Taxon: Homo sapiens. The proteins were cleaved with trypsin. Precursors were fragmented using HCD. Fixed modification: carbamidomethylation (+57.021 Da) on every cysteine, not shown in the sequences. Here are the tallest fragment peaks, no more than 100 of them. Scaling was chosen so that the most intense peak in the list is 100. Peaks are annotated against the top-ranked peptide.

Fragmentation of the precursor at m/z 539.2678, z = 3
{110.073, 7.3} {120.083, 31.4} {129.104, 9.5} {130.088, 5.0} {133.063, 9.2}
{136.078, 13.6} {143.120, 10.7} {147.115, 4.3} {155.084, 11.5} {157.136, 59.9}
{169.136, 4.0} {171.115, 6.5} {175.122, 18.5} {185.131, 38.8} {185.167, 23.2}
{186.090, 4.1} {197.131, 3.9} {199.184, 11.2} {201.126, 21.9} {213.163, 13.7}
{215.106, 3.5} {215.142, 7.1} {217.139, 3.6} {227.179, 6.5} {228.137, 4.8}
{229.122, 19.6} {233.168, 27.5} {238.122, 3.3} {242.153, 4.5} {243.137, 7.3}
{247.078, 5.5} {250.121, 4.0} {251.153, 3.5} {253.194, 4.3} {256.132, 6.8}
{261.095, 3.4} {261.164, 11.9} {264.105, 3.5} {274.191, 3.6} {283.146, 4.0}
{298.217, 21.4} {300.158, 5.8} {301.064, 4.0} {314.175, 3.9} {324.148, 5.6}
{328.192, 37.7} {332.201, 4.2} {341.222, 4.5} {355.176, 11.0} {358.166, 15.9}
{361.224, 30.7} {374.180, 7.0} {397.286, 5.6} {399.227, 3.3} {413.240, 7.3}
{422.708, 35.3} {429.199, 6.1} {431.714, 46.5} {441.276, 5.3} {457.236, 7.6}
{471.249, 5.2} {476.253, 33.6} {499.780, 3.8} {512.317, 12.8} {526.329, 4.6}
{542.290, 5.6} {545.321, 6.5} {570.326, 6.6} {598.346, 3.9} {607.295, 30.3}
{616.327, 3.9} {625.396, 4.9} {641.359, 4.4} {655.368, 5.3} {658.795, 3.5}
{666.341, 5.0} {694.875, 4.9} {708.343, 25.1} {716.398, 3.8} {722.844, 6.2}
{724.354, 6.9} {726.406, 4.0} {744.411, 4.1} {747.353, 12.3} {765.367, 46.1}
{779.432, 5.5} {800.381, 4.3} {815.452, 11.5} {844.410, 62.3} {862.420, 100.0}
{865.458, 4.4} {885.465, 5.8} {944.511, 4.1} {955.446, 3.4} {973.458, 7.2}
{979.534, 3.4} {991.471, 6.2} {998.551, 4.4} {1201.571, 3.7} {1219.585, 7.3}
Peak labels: 175.122 is y1 | 274.191 is y2 | 361.224 is y3 | 476.253 is y4 | 607.295 is y5 | 708.343 is y6 | 765.367 is y7 | 862.420 is y8 | 431.714 is y8(2+) | 991.471 is y9 | 1219.585 is y11 | 747.353 is y7-H2O | 374.180 is y7-H2O(2+) | 844.410 is y8-H2O | 422.708 is y8-H2O(2+) | 973.458 is y9-H2O | 1201.571 is y11-H2O | 238.122 is internal PGT-H2O | 256.132 is internal PGT | 328.192 is internal LVD | 358.166 is internal DLE | 399.227 is internal ALVD | 441.276 is internal LVDL | 457.236 is internal VDLE
Candidate: (ac)-AALVDLEPGTMDSVR, 0.90
PTMs: acetylation on the N-terminus | Formula: C68H114N18O25S | Monoisotopic mass: 1614.7923 Da | Share of listed intensity explained: 46% | Bonds covered: 10 of 14 | Protein's organism: Homo sapiens